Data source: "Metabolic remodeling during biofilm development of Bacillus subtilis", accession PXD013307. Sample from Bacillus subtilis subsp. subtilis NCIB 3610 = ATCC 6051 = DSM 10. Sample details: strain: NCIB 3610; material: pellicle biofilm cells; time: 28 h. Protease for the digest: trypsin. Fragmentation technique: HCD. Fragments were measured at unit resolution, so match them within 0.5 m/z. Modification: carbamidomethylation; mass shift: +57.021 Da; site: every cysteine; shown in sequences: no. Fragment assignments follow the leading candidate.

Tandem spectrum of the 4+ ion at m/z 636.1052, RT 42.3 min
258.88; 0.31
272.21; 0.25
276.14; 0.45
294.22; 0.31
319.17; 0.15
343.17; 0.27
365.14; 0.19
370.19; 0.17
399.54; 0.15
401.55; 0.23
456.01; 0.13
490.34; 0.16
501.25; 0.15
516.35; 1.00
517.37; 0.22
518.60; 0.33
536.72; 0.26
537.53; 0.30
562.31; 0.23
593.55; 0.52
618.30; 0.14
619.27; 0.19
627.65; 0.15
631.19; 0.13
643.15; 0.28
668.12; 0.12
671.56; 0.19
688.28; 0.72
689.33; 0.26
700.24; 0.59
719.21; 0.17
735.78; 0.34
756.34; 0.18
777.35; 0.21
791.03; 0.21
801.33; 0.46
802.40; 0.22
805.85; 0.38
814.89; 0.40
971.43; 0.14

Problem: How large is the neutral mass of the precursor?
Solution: 2540.392 Da, the result of (m/z minus 1.00728) times 4.

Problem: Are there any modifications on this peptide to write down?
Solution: The answer is no.

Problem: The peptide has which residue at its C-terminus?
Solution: The residue is lysine (K).

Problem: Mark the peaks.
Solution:
516.35: y5
631.19: y6
688.28: y7
801.33: y8
971.43: y10
276.14: b2
501.25: b9++
593.55: b11++
643.15: b12++
671.56: b13++
700.24: b14++
814.89: b17++
536.72: b10++ or y11++
735.78: y16++ or b15++
756.34: y24+++ or b24+++
689.33: y7 isotope
802.40: y8 isotope

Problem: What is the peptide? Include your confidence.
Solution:
1) FQLAGHHPIALVGGATGLIGDPSGKK (high)

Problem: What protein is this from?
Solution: Tyrosine--tRNA ligase 1 (tyrS1, P22326), residues 59 to 84.